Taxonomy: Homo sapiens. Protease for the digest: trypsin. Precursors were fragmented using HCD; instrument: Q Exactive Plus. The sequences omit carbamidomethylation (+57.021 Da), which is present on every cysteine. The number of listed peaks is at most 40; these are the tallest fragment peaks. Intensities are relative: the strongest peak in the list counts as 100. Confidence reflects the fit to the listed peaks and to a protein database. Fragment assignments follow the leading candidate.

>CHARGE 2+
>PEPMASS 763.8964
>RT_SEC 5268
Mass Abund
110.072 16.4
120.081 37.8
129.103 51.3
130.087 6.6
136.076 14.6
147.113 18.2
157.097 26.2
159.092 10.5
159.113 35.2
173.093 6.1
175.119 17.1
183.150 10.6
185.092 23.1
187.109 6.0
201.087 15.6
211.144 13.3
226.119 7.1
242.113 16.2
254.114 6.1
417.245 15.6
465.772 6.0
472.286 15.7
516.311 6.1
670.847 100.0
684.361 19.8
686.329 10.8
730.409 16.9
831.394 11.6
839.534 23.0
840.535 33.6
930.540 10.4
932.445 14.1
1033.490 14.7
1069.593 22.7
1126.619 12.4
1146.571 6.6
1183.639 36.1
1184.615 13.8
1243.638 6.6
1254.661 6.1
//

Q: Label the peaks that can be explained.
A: y1 175.119, y7 831.394, y8 932.445, y9 1033.490, y10 1146.571, y11 1243.638, y12^2 670.847, b2 187.109, a2 159.113, immonium F 120.081

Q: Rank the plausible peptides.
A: VSPPLTTGPPEFER
Confidence in the match: 0.99

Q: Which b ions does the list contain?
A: b2.

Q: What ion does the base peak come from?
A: m/z 670.847, ion y12^2, the last 12 residues (PPLTTGPPEFER), charge 2+.

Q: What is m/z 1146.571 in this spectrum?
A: The ion at m/z 1146.571 is y10, corresponding to the last 10 residues (LTTGPPEFER), charge 1+.

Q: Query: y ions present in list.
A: y1, y7, y8, y9, y10, y11 and y12.